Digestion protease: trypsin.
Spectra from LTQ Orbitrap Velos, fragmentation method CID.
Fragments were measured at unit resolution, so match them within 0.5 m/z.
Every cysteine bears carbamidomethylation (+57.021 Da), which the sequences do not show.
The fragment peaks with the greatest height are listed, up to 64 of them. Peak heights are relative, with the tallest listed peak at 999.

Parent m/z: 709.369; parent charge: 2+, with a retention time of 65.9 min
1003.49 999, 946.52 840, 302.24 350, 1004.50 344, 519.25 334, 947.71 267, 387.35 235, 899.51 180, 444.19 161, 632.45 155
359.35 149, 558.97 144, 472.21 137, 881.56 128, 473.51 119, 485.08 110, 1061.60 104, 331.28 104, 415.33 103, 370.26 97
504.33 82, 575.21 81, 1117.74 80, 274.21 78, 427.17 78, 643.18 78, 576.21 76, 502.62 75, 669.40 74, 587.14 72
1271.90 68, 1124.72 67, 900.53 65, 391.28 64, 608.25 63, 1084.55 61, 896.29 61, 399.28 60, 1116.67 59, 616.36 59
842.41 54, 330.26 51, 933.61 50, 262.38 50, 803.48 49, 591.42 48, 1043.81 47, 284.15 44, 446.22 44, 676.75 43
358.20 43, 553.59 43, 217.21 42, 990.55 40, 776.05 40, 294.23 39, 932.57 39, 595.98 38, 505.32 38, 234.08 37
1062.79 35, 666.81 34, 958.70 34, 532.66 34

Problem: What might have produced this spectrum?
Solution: GPFIGPGCLPQFK
Posterior probability: 99%

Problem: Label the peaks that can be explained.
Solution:
mz,ion
274.21,a3
284.15,b3-18
294.23,y2
302.24,b3
387.35,a4
415.33,b4
444.19,a5
472.21,b5
519.25,y4
558.97,y10^2
608.25,b7-18
632.45,y5
881.56,b9-18
899.51,b9
900.53,b9 isotope
946.52,y8
947.71,y8 isotope
1003.49,y9
1004.50,y9 isotope
1116.67,y10
1124.72,b11

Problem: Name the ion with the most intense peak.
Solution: What appears at m/z 1003.49 is y9, namely the last 9 residues (GPGCLPQFK), charge 1+.

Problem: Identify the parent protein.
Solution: Acrosin (ACR, P08001), residues 153 to 165; number of other genes with the same peptide: 10.